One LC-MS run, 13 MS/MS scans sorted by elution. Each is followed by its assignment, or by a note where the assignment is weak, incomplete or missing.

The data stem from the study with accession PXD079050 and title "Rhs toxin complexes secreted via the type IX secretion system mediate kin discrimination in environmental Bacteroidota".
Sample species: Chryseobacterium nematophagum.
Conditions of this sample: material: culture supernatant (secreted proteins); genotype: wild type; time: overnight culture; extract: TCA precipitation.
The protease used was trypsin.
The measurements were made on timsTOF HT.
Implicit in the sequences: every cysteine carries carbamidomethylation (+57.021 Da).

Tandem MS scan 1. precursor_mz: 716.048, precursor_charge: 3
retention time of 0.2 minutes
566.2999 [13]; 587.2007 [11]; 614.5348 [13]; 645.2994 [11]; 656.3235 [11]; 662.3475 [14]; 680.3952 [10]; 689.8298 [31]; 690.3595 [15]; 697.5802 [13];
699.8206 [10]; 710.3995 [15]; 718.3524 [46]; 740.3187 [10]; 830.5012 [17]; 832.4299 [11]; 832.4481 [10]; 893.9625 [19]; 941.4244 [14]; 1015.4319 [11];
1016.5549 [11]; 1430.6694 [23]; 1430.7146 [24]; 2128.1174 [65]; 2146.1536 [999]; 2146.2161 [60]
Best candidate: VRDFAEIKGNGEIEINITK, 0.60
Fragment matches: p (2146.1536); b6 (718.3524); y7 (830.5012); a6 (690.3595); b9 (1016.5549)

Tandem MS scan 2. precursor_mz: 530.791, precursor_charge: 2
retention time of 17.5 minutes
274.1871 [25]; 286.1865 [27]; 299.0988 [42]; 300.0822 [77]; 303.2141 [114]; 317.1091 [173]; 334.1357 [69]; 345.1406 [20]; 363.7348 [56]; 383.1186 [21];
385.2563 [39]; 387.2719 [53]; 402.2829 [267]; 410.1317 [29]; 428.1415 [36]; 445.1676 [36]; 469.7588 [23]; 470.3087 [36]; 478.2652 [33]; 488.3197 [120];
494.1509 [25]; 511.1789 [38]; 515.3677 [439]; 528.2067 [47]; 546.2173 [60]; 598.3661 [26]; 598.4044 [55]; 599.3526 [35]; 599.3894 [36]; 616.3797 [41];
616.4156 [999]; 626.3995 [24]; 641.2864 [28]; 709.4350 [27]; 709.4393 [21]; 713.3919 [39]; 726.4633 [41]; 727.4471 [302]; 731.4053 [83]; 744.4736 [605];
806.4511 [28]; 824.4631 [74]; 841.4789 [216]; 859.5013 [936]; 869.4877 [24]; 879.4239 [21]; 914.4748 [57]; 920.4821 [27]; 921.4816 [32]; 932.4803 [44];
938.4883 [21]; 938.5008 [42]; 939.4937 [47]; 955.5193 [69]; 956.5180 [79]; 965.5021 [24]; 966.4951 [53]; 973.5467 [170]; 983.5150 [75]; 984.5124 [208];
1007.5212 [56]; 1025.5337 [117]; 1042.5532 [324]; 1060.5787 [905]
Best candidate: SNDQTIVRK, 0.99
PTMs: none
Molecular formula: C43H77N15O16
Monoisotopic mass: 1059.5673 Da
Species: Chryseobacterium nematophagum
Fragment matches: y5 (616.4156); y7 (859.5013); p (1060.5787); y6 (744.4736); y4 (515.3677); y6-NH3 (727.4471); y3 (402.2829); b3 (317.1091); y8 (973.5467); y2 (303.2141); y8-NH3 (956.5180); b3-NH3 (300.0822); b5 (546.2173); b8 (914.4748); y6-H2O^2 (363.7348); y5-H2O (598.4044); b5-H2O (528.2067); b3-H2O (299.0988); y6-H2O (726.4633); y3-NH3 (385.2563); y5-NH3 (599.3894); internal-TIVR (470.3087); b4 (445.1676); b4-NH3 (428.1415); b6-H2O (641.2864); y2-NH3 (286.1865); internal-DQT (345.1406)

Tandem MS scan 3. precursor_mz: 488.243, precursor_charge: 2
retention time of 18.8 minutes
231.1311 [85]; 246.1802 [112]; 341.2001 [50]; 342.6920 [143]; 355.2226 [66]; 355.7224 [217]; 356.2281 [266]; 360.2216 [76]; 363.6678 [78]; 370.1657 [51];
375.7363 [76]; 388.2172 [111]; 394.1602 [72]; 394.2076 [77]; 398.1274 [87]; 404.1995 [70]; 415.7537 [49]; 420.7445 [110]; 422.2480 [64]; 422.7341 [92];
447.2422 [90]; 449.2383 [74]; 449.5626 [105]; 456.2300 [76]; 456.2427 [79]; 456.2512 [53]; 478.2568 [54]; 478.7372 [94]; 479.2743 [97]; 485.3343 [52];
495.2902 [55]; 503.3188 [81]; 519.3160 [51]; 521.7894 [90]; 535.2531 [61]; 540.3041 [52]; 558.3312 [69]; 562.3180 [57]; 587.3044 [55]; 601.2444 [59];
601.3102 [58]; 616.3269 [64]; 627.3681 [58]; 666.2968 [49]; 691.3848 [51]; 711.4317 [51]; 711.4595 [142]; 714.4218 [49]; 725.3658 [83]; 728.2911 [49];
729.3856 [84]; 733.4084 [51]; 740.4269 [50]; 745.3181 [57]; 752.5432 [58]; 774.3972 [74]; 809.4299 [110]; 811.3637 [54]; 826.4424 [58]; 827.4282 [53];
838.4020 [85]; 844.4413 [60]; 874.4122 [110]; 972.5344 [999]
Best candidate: HM(ox)MISNVK, 0.75 or HMM(ox)ISNVK, 0.15
Same sequence; the site is what is uncertain.
Fragment matches (first sequence): y2 (246.1802); b3-H2O (398.1274); y7 (838.4020); p-CH4SO^2 (456.2427); y3 (360.2216); b7-H2O (811.3637); y6 (691.3848)

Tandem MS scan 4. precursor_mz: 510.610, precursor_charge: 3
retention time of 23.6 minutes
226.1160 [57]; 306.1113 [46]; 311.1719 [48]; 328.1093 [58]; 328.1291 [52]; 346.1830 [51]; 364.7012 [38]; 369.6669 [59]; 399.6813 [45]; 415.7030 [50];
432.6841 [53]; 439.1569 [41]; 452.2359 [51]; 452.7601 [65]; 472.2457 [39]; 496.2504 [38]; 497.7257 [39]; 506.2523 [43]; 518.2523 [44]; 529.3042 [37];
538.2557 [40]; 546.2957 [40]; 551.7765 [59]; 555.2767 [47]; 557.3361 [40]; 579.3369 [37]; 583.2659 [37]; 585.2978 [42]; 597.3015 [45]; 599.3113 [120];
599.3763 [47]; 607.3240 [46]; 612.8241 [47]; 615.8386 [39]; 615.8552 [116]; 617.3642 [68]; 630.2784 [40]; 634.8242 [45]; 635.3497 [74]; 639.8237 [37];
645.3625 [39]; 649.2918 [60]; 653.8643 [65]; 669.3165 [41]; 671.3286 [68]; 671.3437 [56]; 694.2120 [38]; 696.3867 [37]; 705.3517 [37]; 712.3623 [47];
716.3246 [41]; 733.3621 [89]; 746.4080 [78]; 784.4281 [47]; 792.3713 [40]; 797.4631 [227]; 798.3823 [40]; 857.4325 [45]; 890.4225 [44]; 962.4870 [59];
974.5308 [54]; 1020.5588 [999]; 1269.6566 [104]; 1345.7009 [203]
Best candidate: AIDKEGGLEKLDNK, 0.90
PTMs: none
Molecular formula: C65H112N18O24
Monoisotopic mass: 1528.8097 Da
Species: Chryseobacterium nematophagum
Fragment matches: y12 (1345.7009); b12 (1269.6566); y6 (746.4080); b12^2 (635.3497); y5 (617.3642); b7 (671.3286); b8 (784.4281); y11-NH3^2 (607.3240); y4-NH3 (472.2457); y11^2 (615.8386); y6-H2O^2 (364.7012)

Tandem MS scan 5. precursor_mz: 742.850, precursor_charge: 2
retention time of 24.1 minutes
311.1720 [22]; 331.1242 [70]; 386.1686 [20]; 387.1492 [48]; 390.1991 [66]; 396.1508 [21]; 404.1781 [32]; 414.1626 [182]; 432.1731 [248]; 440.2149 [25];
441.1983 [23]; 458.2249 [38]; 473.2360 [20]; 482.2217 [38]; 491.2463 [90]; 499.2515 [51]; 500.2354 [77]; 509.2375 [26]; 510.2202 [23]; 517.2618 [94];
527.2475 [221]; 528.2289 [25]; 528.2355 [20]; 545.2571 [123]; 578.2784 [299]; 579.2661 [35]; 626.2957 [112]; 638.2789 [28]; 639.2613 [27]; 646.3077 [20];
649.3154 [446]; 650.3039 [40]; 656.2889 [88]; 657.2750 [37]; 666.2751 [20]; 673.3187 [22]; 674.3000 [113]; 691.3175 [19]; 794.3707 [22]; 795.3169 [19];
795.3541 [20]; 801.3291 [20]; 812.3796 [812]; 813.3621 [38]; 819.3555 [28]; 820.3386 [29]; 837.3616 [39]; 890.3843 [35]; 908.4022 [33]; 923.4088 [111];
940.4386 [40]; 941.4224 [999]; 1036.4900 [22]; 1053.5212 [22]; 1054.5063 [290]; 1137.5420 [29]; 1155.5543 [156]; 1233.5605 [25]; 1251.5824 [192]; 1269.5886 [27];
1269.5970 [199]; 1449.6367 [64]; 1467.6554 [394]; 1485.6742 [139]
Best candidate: SENTLQYASTNEK, 0.99
PTMs: none
Molecular formula: C61H97N17O26
Monoisotopic mass: 1483.6791 Da
Species: Chryseobacterium nematophagum
Fragment matches: y7 (812.3796); y6 (649.3154); y5 (578.2784); b4 (432.1731); b5-H2O (527.2475); y11-NH3 (1251.5824); b4-H2O (414.1626); b5 (545.2571); y11-NH3^2 (626.2957); y8-NH3 (923.4088); a5 (517.2618); y4 (491.2463); b6-NH3 (656.2889); b3 (331.1242); y3 (390.1991); y8 (940.4386); internal-ENTL (458.2249); b8-NH3 (890.3843); a4 (404.1781); y10-NH3 (1137.5420); b7-NH3 (819.3555); b5-NH3 (528.2289); b6 (673.3187); y7-H2O (794.3707); y9-NH3 (1036.4900); y9 (1053.5212); y7-NH3 (795.3541); y4-H2O (473.2360)

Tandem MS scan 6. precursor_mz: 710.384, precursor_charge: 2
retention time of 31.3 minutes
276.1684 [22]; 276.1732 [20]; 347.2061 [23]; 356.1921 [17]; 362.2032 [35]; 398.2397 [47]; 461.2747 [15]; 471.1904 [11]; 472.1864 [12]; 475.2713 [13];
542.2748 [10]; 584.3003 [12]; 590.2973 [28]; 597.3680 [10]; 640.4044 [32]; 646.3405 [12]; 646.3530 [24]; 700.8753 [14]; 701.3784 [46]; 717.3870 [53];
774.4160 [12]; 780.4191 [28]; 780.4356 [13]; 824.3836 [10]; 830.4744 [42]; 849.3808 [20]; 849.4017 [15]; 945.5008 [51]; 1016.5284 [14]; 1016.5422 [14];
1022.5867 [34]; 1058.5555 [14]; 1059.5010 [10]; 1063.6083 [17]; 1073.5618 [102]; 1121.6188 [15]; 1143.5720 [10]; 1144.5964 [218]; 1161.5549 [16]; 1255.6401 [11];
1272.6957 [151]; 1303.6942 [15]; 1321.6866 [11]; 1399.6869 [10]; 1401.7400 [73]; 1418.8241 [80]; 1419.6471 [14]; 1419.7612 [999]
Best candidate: FKAGADLANAVSGAK, 0.99
PTMs: none
Molecular formula: C62H102N18O20
Monoisotopic mass: 1418.7518 Da
Species: Chryseobacterium nematophagum
Fragment matches: p (1419.7612); y13 (1144.5964); y14 (1272.6957); y12 (1073.5618); y8 (717.3870); y10 (945.5008); p-H2O^2 (701.3784); y9 (830.4744); y4 (362.2032); b6 (590.2973); y7 (646.3530); b3 (347.2061); b2 (276.1684); internal-ANAV (356.1921); y5 (461.2747); b11 (1058.5555); y11 (1016.5422); b5 (475.2713); b8 (774.4160); b14-H2O (1255.6401)

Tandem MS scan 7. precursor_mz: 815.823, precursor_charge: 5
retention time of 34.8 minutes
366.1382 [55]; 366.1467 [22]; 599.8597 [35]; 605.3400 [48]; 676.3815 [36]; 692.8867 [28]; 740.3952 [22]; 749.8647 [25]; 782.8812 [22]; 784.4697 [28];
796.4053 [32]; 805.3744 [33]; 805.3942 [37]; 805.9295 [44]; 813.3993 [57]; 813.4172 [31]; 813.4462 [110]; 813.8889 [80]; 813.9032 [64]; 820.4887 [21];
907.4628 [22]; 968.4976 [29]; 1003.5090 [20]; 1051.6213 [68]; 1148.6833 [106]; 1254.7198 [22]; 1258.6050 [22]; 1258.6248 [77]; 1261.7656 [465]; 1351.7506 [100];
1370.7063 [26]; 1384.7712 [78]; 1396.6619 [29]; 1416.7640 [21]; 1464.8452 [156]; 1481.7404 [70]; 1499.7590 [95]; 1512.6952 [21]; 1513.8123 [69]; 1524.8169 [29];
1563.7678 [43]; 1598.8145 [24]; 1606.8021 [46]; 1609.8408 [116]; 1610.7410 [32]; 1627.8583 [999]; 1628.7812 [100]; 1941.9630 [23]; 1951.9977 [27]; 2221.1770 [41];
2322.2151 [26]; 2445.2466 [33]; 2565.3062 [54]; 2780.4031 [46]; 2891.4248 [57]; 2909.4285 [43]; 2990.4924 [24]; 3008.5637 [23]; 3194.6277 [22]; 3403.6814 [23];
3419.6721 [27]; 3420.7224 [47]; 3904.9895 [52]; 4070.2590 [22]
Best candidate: AVENIKPESVVENTNETGKIYRVPGDQTESGKPYIGR, 0.90
PTMs: none
Molecular formula: C176H284N50O61
Monoisotopic mass: 4074.0658 Da
Species: Chryseobacterium nematophagum
Fragment matches: y26-H2O (2891.4248); y23 (2565.3062); y35 (3904.9895); y5 (605.3400); y31 (3420.7224); b15-H2O (1606.8021); y25 (2780.4031); y26 (2909.4285); y20 (2221.1770); b9 (968.4976); y21 (2322.2151); y27-H2O (2990.4924); y27 (3008.5637); y31-NH3 (3403.6814); b36-H2O^2 (1941.9630); y29 (3194.6277); y27^3 (1003.5090)

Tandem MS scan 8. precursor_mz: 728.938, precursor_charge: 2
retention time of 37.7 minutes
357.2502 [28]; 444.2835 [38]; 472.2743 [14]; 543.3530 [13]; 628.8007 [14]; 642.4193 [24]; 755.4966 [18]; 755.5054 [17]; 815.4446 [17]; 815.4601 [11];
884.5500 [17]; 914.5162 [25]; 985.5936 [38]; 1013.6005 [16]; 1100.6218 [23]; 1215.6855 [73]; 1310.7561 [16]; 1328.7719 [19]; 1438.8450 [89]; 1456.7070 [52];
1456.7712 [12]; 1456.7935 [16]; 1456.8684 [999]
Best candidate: KLTETELVVSPLK, 0.99
PTMs: none
Molecular formula: C66H117N15O21
Monoisotopic mass: 1455.8548 Da
Fragment matches: p (1456.8684); y11 (1215.6855); y4 (444.2835); y9 (985.5936); y3 (357.2502); b8 (914.5162); y6 (642.4193); b10 (1100.6218); y12 (1328.7719); y8 (884.5500); y7 (755.5054); b7 (815.4446); b9 (1013.6005); b12 (1310.7561); b4 (472.2743); y5 (543.3530)

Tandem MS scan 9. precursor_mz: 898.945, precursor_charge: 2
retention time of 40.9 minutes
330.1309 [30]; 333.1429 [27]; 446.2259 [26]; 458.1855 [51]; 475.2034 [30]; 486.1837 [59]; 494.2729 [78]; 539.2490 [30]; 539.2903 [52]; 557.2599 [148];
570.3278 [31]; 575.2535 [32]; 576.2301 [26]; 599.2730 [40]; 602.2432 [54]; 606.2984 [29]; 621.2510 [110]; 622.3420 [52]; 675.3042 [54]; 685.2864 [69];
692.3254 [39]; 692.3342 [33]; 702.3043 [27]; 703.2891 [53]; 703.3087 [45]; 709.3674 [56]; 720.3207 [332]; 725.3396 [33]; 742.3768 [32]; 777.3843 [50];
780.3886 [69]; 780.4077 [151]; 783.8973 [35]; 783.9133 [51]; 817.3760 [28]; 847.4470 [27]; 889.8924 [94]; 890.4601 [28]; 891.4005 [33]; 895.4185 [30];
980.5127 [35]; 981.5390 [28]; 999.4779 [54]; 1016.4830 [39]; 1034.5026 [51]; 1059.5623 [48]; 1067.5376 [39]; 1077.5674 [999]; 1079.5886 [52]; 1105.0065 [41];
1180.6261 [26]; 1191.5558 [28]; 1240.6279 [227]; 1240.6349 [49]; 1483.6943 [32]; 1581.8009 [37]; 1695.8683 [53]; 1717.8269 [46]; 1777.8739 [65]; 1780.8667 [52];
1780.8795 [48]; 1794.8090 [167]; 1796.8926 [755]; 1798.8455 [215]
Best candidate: VDVDQYPSIASQYGVR, 0.99
PTMs: none
Molecular formula: C79H121N21O27
Monoisotopic mass: 1795.8741 Da
Species: Chryseobacterium nematophagum
Fragment matches: y10 (1077.5674); p (1796.8926); b6 (720.3207); y7 (780.4077); b5 (557.2599); y4 (494.2729); y6 (709.3674); b9-H2O (999.4779); b6-NH3 (703.2891); y10^2 (539.2903); y5 (622.3420); y11 (1240.6349); y10-H2O (1059.5623); a6 (692.3254); y9 (980.5127); y6-NH3 (692.3342); y13^2 (742.3768); internal-DVD (330.1309); b5-H2O (539.2490); b7 (817.3760); b6-H2O (702.3043)

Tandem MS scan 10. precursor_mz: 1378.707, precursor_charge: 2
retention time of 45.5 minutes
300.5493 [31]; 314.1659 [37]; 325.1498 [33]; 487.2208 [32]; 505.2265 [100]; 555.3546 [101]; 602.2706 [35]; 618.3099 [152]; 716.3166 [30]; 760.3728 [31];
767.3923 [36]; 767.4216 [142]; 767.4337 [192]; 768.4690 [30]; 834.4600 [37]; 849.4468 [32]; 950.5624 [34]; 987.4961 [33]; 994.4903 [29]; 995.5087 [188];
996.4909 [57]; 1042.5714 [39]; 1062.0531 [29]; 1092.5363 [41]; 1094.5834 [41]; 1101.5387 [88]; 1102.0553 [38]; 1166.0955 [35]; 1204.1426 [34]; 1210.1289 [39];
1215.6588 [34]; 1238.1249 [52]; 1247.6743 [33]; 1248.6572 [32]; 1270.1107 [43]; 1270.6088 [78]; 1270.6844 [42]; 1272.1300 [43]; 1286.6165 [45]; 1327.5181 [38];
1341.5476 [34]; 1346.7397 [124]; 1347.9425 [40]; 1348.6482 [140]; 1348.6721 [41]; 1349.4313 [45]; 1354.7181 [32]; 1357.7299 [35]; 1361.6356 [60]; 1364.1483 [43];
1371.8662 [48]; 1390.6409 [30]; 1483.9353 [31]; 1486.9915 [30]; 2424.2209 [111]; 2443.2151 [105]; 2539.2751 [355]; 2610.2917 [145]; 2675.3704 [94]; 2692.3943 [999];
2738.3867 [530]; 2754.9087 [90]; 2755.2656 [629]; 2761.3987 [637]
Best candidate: AIELKPDM(ox)ANAHQNLVYTIIGDDAK, 0.90
PTMs: oxidation on M8
Molecular formula: C120H194N32O40S
Monoisotopic mass: 2755.3851 Da
Fragment matches: b23 (2539.2751); b7 (767.4337); y9 (995.5087); y6 (618.3099); b24 (2610.2917); b22 (2424.2209); y22 (2443.2151); b5 (555.3546); y5 (505.2265); y20^2 (1101.5387); b23^2+i (1270.6088); y23^2 (1286.6165); b23^2 (1270.1107); y20-H2O^2 (1092.5363); y10 (1094.5834); b3 (314.1659); y5-H2O (487.2208)

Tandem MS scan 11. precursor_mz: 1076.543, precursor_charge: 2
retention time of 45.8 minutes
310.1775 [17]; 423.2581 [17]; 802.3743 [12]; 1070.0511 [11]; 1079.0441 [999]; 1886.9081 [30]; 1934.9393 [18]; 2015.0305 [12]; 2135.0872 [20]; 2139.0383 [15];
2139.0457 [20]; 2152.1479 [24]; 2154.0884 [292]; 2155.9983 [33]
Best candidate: HKPESTLFLGNAFDTEFAK, 0.60
Fragment matches: y17 (1886.9081); b17 (1934.9393); y18 (2015.0305)

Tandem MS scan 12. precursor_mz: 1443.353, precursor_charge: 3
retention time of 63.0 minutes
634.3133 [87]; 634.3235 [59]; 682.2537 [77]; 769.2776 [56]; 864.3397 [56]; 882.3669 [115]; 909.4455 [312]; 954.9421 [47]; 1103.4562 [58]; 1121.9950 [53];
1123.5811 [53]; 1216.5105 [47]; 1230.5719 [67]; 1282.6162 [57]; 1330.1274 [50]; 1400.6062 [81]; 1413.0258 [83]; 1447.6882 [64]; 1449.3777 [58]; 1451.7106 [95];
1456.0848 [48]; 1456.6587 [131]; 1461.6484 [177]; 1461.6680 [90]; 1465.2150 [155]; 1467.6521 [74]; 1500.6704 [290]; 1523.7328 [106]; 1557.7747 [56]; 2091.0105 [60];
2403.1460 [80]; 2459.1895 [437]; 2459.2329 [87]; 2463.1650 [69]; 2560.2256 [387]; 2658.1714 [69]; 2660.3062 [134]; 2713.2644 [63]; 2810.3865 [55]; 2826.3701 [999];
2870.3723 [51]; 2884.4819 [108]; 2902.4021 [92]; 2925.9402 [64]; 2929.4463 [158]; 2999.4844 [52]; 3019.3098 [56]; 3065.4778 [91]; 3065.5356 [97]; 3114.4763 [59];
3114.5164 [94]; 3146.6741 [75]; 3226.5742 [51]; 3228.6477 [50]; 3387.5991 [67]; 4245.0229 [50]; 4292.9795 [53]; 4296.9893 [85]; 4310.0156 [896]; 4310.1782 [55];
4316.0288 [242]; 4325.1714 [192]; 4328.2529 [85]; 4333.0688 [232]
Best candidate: M(ox)DFSNASLGYLNATPAVTGPVDLNFTNTNYTIFQGTNNTK, 0.90
PTMs: oxidation on M1
Molecular formula: C190H287N49O65S
Monoisotopic mass: 4327.0379 Da
Fragment matches: y22 (2459.1895); y23 (2560.2256); y8 (909.4455); b8 (882.3669); y6 (634.3133); b13 (1400.6062); b6 (682.2537); b26 (2713.2644); y18 (2091.0105); b8-H2O (864.3397); b7 (769.2776); y26-NH3 (2810.3865); y10 (1123.5811); y28 (2999.4844); y30 (3226.5742); y24^2 (1330.1274)

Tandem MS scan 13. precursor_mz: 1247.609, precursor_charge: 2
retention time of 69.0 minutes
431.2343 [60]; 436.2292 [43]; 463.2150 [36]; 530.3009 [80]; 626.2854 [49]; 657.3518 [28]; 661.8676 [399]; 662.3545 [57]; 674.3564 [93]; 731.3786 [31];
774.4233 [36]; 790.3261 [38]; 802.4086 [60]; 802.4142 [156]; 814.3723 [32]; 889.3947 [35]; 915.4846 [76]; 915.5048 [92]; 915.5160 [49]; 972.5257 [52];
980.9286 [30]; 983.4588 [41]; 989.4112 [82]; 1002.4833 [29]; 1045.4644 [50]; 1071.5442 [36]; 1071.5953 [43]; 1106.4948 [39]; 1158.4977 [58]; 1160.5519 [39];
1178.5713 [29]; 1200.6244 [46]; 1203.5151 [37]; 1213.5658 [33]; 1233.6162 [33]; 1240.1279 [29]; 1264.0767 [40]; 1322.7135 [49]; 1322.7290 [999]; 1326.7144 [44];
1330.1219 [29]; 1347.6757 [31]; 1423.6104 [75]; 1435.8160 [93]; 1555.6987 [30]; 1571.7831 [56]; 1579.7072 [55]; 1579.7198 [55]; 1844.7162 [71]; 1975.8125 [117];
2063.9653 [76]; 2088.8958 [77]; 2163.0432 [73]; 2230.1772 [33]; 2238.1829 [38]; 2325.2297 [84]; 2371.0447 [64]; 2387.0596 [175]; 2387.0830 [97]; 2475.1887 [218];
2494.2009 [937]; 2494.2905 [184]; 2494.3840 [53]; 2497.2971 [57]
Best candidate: SMIVVGSGAIGVEFADFYNTMGTK, 0.99
PTMs: none
Molecular formula: C111H172N26O35S2
Monoisotopic mass: 2493.1920 Da
Species: Chryseobacterium nematophagum
Fragment matches: p (2494.2009); b9 (802.4142); b7 (674.3564); b10 (915.5048); b5 (530.3009); y20 (2063.9653); y12 (1423.6104); y21 (2163.0432); b4 (431.2343); y14 (1579.7072); b11 (972.5257); b13 (1200.6244); y4 (436.2292); b12 (1071.5953); a9 (774.4233); y7 (814.3723); b14 (1347.6757); b8 (731.3786)